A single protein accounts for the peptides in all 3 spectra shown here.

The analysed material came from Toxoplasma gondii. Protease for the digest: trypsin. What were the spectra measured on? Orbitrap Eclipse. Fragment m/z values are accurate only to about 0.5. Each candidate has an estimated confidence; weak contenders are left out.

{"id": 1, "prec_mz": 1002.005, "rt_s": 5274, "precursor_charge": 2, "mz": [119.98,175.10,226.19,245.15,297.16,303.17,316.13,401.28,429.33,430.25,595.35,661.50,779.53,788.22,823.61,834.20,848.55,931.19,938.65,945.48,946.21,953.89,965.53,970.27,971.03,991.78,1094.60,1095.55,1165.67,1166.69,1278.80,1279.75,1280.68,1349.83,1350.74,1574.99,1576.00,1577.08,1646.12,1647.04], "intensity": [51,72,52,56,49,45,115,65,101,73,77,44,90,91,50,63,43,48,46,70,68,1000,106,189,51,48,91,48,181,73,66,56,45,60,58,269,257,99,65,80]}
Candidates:
  LPM(ox)APQALAEWAIYEQR (prob. 99%)
Labelled peaks:
175.10 → y1
303.17 → y2
401.28 → a4
429.33 → b4
595.35 → y4
779.53 → y6
788.22 → y13(2+)
823.61 → y14(2+)
945.48 → y16(2+)
965.53 → y7
1094.60 → y8
1095.55 → y8+i
1165.67 → y9
1166.69 → y9+i
1349.83 → y11
1350.74 → y11+i
1574.99 → y13
1576.00 → y13+i
1646.12 → y14
1647.04 → y14+i

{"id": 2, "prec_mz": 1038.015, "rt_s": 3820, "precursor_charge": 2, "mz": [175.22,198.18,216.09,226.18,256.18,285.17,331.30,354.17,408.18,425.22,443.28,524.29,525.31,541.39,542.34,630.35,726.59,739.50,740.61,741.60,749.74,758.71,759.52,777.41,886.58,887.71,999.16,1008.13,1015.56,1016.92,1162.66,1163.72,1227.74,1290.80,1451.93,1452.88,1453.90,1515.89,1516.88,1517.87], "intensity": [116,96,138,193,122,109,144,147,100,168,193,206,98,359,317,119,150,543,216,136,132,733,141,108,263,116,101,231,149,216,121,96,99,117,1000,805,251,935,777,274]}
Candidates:
  ASQSSVPQQM(ox)EFPTPLGVR (prob. 99%)
Labelled peaks:
175.22 → y1
256.18 → y2-18
331.30 → y3
443.28 → b5-18
524.29 → y5-17
525.31 → y5-17+i
541.39 → y5
739.50 → y7
740.61 → y7+i
758.71 → y13(2+)
886.58 → y8
887.71 → y8+i
1015.56 → y9
1162.66 → y10
1163.72 → y10+i
1290.80 → y11
1515.89 → y13
1516.88 → y13+i

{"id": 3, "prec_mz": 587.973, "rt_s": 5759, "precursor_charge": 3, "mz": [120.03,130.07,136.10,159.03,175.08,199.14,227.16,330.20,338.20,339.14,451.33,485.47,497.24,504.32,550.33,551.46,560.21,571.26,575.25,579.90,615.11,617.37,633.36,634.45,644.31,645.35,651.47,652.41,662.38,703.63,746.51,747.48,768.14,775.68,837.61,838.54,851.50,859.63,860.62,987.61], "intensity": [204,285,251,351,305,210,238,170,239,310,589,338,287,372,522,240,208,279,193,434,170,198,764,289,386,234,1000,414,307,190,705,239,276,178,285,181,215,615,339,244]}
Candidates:
  M(ox)IDAQSLQLLEDLTR (prob. 99%)
Labelled peaks:
120.03 → a1
175.08 → y1
504.32 → y4
575.25 → b5
633.36 → y5
634.45 → y5+i
644.31 → b6-18
662.38 → b6
746.51 → y6
747.48 → y6+i
859.63 → y7
860.62 → y7+i
987.61 → y8

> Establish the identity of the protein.
Guanylate-binding protein, N-terminal domain-containing protein (TGME49_304990, A0A125YQM6).

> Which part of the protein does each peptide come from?
MIDAQSLQLLEDLTR (334-348), LPMAPQALAEWAIYEQR (774-790), ASQSSVPQQMEFPTPLGVR (1233-1251).

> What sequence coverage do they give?
51 out of 1281 residues (4%).